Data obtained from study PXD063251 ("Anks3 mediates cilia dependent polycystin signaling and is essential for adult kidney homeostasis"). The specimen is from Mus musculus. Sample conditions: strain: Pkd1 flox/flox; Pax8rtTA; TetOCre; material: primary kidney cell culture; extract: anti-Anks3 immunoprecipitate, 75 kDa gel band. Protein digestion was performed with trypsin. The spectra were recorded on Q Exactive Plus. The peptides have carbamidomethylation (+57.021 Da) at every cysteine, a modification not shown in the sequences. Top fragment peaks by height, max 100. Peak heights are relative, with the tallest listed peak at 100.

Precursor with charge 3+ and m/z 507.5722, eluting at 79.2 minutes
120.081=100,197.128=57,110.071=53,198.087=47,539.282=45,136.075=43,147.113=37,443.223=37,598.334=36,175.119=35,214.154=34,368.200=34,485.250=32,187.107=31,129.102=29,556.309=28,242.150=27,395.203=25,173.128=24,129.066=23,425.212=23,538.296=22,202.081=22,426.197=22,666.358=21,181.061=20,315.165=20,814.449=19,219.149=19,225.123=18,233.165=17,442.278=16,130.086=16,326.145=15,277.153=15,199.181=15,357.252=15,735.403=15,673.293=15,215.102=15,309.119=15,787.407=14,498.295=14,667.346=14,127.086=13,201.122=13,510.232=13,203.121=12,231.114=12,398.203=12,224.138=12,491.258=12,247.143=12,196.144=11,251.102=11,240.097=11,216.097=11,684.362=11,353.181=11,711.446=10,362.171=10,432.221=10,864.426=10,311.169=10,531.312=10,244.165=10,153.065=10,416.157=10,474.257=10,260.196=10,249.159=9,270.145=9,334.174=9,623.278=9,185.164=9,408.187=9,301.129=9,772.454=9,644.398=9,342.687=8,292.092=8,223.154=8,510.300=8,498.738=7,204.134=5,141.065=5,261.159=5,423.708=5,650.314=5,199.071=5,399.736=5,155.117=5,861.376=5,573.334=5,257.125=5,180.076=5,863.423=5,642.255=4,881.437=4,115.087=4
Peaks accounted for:
- 175.119: y1 +R
- 395.203: y3 +YG
- 510.232: y4 +D
- 673.293: y5 +Y
- 861.376: y7 +ST
- 247.143: b2 +FV
- 362.171: b3 +D
- 443.223: b4-H2O
- 219.149: a2
- 334.174: a3
- 120.081: immonium F
- 136.075: immonium Y
Likeliest peptide: FVDVAQSTYDYGR (very strong)
PTMs: none
Elemental formula: C68H97N17O23
Precursor error: +0.3 ppm
Bonds covered: 7 of 12
Observed mass: 1519.695 Da
Probable second peptide in the scan: QLQLSSPLK, charge 2, m/z 507.30; its peaks: y1 147.113, b2 242.150, y2 260.196, y3 357.252, y5 531.312, y6 644.398, y7 772.454